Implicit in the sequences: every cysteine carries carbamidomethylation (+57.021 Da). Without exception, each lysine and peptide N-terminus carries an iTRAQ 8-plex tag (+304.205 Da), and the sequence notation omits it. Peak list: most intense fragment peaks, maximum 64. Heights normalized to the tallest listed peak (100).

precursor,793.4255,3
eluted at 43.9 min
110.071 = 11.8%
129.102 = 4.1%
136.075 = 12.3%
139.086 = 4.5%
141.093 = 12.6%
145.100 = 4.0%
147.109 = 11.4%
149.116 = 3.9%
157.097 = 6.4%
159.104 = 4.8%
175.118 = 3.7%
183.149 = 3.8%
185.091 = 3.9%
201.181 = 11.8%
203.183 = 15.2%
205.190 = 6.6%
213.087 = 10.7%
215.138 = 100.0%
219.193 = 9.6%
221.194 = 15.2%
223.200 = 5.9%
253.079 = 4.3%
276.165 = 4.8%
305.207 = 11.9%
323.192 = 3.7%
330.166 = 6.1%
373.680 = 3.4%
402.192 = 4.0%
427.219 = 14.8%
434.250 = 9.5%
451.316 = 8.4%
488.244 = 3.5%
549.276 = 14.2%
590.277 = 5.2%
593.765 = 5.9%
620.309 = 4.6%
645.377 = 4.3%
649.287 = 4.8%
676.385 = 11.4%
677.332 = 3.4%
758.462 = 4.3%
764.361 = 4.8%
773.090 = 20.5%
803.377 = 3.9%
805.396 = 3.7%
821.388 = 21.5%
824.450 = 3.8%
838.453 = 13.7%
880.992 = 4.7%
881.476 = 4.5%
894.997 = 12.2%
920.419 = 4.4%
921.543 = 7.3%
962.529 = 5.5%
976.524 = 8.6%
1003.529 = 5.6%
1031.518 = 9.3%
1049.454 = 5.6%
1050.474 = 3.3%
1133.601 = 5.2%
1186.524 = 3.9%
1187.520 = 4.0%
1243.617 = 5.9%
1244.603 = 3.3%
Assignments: y2 (215.138); y3 (330.166); y4 (427.219); y5 (590.277); b1 (434.250); b2 (549.276); b3 (620.309); b4 (677.332); b5 (764.361); b6 (821.388); b8 (1031.518); b10 (1243.617); b11²⁺ (838.453); b12²⁺ (894.997); b13²⁺ (976.524); b6-H2O (803.377); a8 (1003.529); PD-CO internal (185.091); PD internal (213.087); LPDK internal (758.462); immonium Y (136.075); whole tag (305.207)
Proposed peptide: EDAGSGPLPDKLYPDPV
Posterior probability: 99%
Alternative assignments: n/a
Modifications: only the fixed ones
Error: -3.4 ppm
Explained intensity: 51%
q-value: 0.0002
Source protein: LolA-like domain-containing protein (C7M84_012047, A0A3R7M0N7)

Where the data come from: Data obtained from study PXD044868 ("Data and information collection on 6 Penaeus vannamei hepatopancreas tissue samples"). Sample source (organism): Penaeus vannamei. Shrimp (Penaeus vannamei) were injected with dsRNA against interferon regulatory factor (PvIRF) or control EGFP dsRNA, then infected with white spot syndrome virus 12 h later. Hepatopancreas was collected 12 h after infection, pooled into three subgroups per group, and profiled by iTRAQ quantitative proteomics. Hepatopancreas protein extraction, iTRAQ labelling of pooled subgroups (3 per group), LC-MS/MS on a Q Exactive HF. The sample: material: hepatopancreas; treatment: white spot syndrome virus infection; time: 12 h post infection. Digestion enzyme: trypsin. MS/MS acquired on Q Exactive HF.